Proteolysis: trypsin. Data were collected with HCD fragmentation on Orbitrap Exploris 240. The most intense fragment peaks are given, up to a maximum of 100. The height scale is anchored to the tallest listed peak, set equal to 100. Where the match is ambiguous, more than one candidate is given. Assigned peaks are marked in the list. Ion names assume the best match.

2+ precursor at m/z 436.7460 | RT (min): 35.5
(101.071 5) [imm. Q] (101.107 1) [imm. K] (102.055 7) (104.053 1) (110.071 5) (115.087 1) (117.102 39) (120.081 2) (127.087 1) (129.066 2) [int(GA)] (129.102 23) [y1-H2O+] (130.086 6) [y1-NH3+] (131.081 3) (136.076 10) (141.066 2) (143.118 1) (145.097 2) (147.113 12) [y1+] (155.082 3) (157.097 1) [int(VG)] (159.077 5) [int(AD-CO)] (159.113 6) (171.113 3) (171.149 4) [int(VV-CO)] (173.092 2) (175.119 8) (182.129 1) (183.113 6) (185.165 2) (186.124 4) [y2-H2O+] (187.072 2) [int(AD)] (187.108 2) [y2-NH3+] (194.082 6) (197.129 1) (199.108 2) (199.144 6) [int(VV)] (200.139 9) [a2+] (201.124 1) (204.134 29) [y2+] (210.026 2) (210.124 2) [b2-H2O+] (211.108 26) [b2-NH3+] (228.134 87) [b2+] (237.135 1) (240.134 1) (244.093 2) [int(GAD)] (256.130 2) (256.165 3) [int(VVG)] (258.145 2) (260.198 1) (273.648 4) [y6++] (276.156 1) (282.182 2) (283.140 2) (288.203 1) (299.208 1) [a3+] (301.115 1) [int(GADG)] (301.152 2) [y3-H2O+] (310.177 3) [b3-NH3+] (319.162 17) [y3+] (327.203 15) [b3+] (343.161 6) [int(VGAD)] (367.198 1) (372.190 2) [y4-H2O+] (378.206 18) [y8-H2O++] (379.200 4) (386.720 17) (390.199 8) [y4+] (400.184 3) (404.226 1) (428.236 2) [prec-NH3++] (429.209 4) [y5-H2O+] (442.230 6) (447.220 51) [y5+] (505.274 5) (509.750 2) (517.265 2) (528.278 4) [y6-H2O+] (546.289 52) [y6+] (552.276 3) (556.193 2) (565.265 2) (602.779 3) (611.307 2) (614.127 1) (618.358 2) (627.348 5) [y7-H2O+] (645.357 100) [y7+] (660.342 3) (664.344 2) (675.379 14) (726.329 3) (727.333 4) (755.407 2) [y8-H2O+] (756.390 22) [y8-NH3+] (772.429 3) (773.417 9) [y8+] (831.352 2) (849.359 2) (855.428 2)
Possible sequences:
#1 VQVVGADGK	0.99
Mods: none; Chemical formula: C37H65N11O13; Precursor error: +1.3 ppm; Matched intensity: 71%; Cleavages seen: 8 of 8; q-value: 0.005; Observed mass: 871.477 Da